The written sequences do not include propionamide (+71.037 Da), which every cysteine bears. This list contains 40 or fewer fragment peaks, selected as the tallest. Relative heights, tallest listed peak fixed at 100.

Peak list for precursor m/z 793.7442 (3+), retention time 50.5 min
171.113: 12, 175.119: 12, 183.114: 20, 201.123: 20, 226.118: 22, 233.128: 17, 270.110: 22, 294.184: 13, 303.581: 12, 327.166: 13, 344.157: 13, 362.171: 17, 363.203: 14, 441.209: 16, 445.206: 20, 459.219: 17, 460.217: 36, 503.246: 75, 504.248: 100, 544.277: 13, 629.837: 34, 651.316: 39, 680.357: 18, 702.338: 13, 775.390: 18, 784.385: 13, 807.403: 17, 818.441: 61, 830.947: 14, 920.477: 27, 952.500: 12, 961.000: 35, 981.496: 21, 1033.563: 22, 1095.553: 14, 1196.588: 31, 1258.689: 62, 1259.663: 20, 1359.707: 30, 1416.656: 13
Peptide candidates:
#1 LSGSNPYTTVTPQIINSKW[Oxidation]EK 0.35
Observed mass: 2378.211 Da
Explained peaks: 183.114: b2-H2O; 201.123: b2; 327.166: b4-H2O; 344.157: int(PYT-H2O); 362.171: int(PYT); 441.209: b5-H2O; 459.219: b5; 460.217: y3-H2O; 629.837: y10++; 680.357: y11++; 807.403: y6; 830.947: y14++; 920.477: y7; 952.500: y16-NH3++; 961.000: y16++; 1033.563: y8; 1258.689: y10; 1359.707: y11

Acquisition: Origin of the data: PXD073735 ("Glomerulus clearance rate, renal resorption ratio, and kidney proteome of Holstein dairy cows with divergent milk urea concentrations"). The analysed material came from Bos taurus. Sample details: strain: German Holstein; material: kidney cortex and medulla; medium: total mixed ration, 15% crude protein. Cleaved with trypsin. For these measurements the instrument was Q Exactive HF.